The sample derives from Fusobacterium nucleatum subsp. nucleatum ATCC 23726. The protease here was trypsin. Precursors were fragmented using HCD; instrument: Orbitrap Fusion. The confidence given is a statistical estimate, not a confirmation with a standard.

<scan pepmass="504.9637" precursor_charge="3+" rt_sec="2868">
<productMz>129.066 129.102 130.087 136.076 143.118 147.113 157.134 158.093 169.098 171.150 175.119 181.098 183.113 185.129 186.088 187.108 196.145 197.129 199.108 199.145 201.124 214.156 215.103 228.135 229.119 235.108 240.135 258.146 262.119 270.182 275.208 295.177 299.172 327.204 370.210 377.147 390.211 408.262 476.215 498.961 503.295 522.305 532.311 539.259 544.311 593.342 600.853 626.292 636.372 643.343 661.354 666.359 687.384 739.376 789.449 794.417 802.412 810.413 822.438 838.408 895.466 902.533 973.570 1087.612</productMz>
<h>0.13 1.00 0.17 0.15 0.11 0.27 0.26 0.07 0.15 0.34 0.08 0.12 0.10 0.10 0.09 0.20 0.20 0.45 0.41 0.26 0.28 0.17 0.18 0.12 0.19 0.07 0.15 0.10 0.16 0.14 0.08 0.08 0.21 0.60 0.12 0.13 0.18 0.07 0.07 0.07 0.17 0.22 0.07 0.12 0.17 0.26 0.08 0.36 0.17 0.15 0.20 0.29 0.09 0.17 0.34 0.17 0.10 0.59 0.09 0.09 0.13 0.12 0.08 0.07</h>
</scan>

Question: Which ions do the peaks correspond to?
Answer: y1 = 147.11 | y2 = 275.21 | y4 = 532.31 | y5 = 661.35 | y6 = 789.45 | y7 = 902.53 | y8 = 973.57 | y9 = 1087.61 | y9^2 = 544.31 | y10^2 = 600.85 | y11^2 = 636.37 | y1-18 = 129.10 | y1-17 = 130.09 | y4-17^2 = 258.15 | y5-18 = 643.34 | b3-18 = 295.18 | b4-18 = 408.26 | b5-18 = 522.31 | b6-18 = 593.34 | a2 = 214.16 | precursor-18^3 = 498.96 | int. ALN = 299.17 | int. ALNA = 370.21

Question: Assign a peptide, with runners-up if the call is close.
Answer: QIALNAIKEEQKK
Certainty: 99%

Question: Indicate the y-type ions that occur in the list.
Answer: y1, y2, y4, y5, y6, y7, y8, y9, y10 and y11.

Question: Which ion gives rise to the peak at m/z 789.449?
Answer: The signal at m/z 789.449 corresponds to y6, namely the last 6 residues (KEEQKK), charge 1+.

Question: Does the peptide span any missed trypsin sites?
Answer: 2 skipped, after K8 and K12.

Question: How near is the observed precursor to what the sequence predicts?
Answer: The calculated m/z equals 504.9630; accordingly, the error equals +1.4 ppm.